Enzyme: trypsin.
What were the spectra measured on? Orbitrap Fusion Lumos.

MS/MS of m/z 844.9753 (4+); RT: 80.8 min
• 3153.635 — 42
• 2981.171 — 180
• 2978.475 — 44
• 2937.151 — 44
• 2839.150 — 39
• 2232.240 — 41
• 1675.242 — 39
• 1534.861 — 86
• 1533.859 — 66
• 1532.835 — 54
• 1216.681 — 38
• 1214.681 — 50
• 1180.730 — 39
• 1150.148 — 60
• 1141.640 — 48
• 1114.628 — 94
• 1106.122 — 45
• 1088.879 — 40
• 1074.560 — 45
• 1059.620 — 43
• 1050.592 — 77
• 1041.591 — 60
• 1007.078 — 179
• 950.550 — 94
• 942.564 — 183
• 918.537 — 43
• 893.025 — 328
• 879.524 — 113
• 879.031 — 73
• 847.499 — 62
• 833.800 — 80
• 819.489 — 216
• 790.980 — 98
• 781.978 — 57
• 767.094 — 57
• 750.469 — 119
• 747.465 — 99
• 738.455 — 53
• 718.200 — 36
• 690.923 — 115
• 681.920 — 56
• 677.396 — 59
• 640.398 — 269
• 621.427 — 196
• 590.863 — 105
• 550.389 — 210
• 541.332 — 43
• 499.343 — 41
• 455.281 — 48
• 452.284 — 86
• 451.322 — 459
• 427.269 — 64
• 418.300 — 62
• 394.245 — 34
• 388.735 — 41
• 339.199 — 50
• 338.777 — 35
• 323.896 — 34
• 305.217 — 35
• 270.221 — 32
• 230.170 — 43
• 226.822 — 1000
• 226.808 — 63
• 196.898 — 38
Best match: (tmtpro)-TDQK(tmtpro)VVTLSGFVESQAQAEEAVK(tmtpro), probability 0.99
Formula: C130[13C]21H249N31[15N]6O48; Share of listed intensity explained: 52%; Bonds covered: 18 of 22; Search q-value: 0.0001; Order not fixed by the main ion series: T1-K4, A18-E19
Fragment assignments:
- 305.22: cleaved tag
- 451.32: y1
- 541.33: b4^2
- 550.39: y2
- 590.86: b5^2
- 621.43: y3
- 640.40: b6^2
- 681.92: b7-H2O^2
- 690.92: b7^2
- 738.46: b8-H2O^2
- 747.47: b8^2
- 750.47: y4
- 781.98: b9-H2O^2
- 790.98: b9^2
- 819.49: b10^2
- 893.03: b11^2
- 942.56: b12^2
- 950.55: y6
- 1007.08: b13^2
- 1041.59: b14-H2O^2
- 1050.59: b14^2
- 1106.12: b15-NH3^2
- 1114.63: b15^2
- 1141.64: b16-NH3^2
- 1150.15: b16^2
- 1180.73: b5